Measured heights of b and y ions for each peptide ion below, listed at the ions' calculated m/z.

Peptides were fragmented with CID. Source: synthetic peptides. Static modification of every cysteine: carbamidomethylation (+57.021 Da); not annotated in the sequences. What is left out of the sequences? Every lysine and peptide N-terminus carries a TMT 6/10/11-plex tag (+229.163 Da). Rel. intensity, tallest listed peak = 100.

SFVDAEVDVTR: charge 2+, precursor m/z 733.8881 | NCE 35
276.167=1 <y2+>
317.202=8 <b1+>
359.690=3 <y6++>
375.235=45 <y3+>
464.271=14 <b2+>
490.262=4 <y4+>
563.339=15 <b3+>
575.791=1 <y10++>
589.330=26 <y5+>
678.366=100 <b4+>
718.373=30 <y6+>
749.403=15 <b5+>
789.410=98 <y7+>
878.446=38 <b6+>
904.437=20 <y8+>
977.514=14 <b7+>
1003.505=13 <y9+>
1092.541=82 <b8+>
1150.574=14 <y10+>
1191.609=11 <b9+>
1292.657=10 <b10+>

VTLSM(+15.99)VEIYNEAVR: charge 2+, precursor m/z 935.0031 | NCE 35
329.239=50 <b1+>
543.370=50 <b3+>
864.457=100 <y7+>
993.500=50 <y8+>
1005.549=50 <b7+>
1326.636=50 <y11+>
1540.768=50 <y13+>

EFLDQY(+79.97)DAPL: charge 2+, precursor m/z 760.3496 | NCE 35
229.155=24 <y2+>
300.192=1 <y3+>
506.281=2 <b2+>
619.365=3 <b3+>
658.248=1 <y5+>
734.392=4 <b4+>
862.451=3 <b5+>
901.334=1 <y7+>
1105.480=2 <b6+>
1220.507=3 <b7+>
1291.545=100 <b8+>

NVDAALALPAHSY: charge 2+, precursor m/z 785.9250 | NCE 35
344.213=2 <b1+>
406.172=10 <y3+>
443.282=4 <b2+>
477.209=1 <y4+>
558.308=17 <b3+>
574.262=48 <y5+>
629.346=6 <b4+>
651.872=28 <b11++>
687.346=12 <y6+>
695.388=22 <b12++>
700.383=17 <b5+>
758.383=7 <y7+>
813.467=19 <b6+>
871.467=2 <y8+>
884.504=62 <b7+>
942.504=1 <y9+>
997.588=100 <b8+>
1013.541=7 <y10+>
1094.641=2 <b9+>
1128.568=1 <y11+>
1165.678=19 <b10+>

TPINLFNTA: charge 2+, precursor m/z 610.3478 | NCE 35
191.103=4 <y2+>
305.146=5 <y3+>
331.218=4 <b1+>
452.214=5 <y4+>
541.355=7 <b3+>
565.298=100 <y5+>
655.398=4 <b4+>
679.341=4 <y6+>
768.482=16 <b5+>
889.478=3 <y8+>
915.550=16 <b6+>
1029.593=12 <b7+>